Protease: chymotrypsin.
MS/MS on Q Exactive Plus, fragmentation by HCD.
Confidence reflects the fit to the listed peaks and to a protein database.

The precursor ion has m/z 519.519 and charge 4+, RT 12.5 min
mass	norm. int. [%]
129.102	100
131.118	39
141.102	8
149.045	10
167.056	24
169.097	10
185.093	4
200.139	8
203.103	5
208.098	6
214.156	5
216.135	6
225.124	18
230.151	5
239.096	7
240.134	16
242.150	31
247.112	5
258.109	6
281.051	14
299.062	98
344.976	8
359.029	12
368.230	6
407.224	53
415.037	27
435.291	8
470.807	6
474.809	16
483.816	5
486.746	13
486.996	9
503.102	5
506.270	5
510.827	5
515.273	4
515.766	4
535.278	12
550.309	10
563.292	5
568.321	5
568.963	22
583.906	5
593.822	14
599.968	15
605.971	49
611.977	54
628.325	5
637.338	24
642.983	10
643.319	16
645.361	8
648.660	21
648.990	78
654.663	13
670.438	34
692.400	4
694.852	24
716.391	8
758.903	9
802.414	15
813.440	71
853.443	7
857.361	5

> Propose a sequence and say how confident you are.
LQETSKDSSGTKPANKRPM (high, 99%)

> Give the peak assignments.
247.112 -> y2, 716.391 -> y6, 813.440 -> y7, 407.224 -> y7++, 550.309 -> y10++, 593.822 -> y11++, 637.338 -> y12++, 694.852 -> y13++, 758.903 -> y14++, 506.270 -> y14+++, 802.414 -> y15++, 535.278 -> y15+++, 568.963 -> y16+++, 611.977 -> y17+++, 654.663 -> y18+++, 242.150 -> b2, 628.325 -> y5-NH3, 225.124 -> b2-NH3, 214.156 -> a2

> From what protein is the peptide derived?
Host cell factor 1 (HCFC1, P51610), residues 2000 to 2018.

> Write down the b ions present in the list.
b2.

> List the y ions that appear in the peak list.
y2, y6, y7, y10, y11, y12, y13, y14, y15, y16, y17 and y18.

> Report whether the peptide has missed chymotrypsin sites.
1 missed: after L1.